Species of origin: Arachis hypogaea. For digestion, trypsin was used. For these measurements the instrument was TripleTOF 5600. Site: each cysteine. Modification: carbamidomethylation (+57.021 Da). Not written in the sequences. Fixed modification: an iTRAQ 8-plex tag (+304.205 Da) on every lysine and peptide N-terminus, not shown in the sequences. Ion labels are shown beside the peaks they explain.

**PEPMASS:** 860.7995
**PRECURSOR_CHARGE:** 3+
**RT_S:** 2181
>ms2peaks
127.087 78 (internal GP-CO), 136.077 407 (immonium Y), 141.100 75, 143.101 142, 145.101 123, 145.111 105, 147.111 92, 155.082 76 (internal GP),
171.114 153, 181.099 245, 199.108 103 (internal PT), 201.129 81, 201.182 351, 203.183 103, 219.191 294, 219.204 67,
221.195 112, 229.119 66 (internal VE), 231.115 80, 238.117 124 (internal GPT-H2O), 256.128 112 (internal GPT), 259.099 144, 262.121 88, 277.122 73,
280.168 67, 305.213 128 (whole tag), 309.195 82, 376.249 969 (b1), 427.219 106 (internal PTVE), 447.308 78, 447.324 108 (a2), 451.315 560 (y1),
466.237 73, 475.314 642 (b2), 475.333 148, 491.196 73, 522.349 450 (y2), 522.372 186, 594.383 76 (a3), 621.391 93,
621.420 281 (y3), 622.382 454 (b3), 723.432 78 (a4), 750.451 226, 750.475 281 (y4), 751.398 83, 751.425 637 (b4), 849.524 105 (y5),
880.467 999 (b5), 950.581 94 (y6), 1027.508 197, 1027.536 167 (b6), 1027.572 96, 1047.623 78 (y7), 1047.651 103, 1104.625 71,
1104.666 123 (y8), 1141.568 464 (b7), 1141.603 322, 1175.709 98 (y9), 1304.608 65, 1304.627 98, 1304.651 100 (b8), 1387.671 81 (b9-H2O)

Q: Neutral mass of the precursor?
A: By the relation M = (m/z − 1.00728) × 3, M is 2579.377 Da.

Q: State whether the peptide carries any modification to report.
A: No modification to report.

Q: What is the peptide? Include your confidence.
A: AVFEEFNYTAGPTVEVAK (confidence 99%)

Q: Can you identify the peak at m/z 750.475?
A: m/z 750.475: y4, the last 4 residues (EVAK), charge 1+.

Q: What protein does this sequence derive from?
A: Large ribosomal subunit protein uL18c (Ahy_B03g065166, A0A445A0W4), residues 153 to 170 (other genes whose proteins hold it: 3).